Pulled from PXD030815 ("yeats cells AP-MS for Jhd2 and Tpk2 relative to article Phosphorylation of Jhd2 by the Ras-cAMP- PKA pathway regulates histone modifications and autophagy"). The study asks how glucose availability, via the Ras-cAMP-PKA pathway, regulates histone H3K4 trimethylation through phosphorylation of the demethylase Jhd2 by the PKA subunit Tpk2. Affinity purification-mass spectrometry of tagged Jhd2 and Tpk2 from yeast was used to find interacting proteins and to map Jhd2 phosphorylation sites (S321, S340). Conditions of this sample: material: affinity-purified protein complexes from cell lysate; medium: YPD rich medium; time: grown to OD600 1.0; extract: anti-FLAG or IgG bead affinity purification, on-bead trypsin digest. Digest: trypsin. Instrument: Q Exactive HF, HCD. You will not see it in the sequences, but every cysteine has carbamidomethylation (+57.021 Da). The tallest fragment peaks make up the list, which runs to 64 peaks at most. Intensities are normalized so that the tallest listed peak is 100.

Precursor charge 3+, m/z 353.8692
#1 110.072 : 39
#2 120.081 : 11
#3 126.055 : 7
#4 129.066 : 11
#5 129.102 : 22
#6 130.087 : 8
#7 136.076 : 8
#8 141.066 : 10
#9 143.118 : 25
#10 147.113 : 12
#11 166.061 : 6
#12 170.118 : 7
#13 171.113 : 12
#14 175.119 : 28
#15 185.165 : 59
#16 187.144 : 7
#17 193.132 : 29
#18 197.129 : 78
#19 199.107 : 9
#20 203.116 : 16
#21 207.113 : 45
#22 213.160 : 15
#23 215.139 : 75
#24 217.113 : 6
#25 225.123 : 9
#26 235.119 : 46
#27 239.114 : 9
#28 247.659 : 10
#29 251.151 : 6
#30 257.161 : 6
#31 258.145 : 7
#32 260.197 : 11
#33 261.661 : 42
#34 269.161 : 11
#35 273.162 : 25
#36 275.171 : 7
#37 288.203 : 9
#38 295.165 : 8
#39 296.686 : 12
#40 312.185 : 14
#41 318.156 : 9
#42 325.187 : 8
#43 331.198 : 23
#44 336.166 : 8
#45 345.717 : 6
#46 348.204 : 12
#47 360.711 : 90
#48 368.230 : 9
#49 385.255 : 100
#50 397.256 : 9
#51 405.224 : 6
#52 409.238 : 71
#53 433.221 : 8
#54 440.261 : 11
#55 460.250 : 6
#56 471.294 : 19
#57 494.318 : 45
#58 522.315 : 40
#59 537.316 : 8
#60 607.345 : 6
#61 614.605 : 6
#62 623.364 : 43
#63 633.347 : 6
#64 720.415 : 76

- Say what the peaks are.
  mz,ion
175.119,y(1)
288.203,y(2)
385.255,y(3)
193.132,y(3)++
522.315,y(4)
261.661,y(4)++
623.364,y(5)
312.185,y(5)++
720.415,y(6)
360.711,y(6)++
409.238,y(7)++
273.162,y(7)+++
368.230,y(3)-NH3
225.123,b(2)-H2O
215.139,a(2)
171.113,int. PT-CO
199.107,int. PT
235.119,int. HP
239.114,int. TH
318.156,int. PTH-H2O
336.166,int. PTH
348.204,int. HPI
433.221,int. PPTH
110.072,imm. H

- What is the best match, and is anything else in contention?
  * ELPPTHPIR (prob. 99%)